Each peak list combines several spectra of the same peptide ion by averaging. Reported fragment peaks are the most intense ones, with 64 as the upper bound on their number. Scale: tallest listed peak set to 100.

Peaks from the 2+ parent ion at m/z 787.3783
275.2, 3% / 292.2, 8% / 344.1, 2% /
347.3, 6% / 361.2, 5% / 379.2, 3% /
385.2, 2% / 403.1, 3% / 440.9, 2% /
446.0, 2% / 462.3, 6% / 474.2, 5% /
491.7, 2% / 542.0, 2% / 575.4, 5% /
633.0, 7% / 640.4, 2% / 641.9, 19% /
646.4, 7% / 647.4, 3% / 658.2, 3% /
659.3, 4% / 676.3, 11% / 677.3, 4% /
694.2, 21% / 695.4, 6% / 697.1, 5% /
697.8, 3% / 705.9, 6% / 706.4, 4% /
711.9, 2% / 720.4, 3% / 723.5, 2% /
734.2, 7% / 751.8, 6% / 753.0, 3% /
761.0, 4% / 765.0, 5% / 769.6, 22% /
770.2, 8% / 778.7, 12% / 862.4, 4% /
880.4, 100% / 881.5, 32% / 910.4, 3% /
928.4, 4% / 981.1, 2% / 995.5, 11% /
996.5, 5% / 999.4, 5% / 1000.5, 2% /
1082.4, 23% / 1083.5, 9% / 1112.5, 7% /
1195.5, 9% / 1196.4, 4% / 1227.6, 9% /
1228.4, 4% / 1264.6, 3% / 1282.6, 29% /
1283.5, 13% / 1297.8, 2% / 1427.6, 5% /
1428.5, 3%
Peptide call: YQSLSDPHALDAEK
Probability: 99%
Modifications: none
Chemical formula: C68H104N18O25
Taxon: Schizosaccharomyces pombe
Residues the ladder does not order: Y1-Q2, P7-H8, A12-E13
Peak identities: y3+ 347.3, y4+ 462.3, y5+ 575.4, y6+ 646.4, y8+ 880.4, y8++ 440.9, y9+ 995.5, y10+ 1082.4, y11+ 1195.5, y12+ 1282.6, y12++ 641.9, b2+ 292.2, b3+ 379.2, b6+ 694.2, b8+ 928.4, b9+ 999.4, b10+ 1112.5, b11+ 1227.6, b13+ 1427.6, y8-H2O+ 862.4, y12-H2O+ 1264.6, b2-NH3+ 275.2, b3-H2O+ 361.2, b4-H2O+ 474.2, b6-H2O+ 676.3, b8-H2O+ 910.4, precursor-H2O++ 778.7, y6+ isotope 647.4, y8+ isotope 881.5, y9+ isotope 996.5, b9+ isotope 1000.5, y10+ isotope 1083.5, y11+ isotope 1196.4, b11+ isotope 1228.4, y12+ isotope 1283.5, b13+ isotope 1428.5

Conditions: Organism of origin: Schizosaccharomyces pombe. Method used for fragmentation: CID. Expect fragment mass errors of up to 0.5 m/z.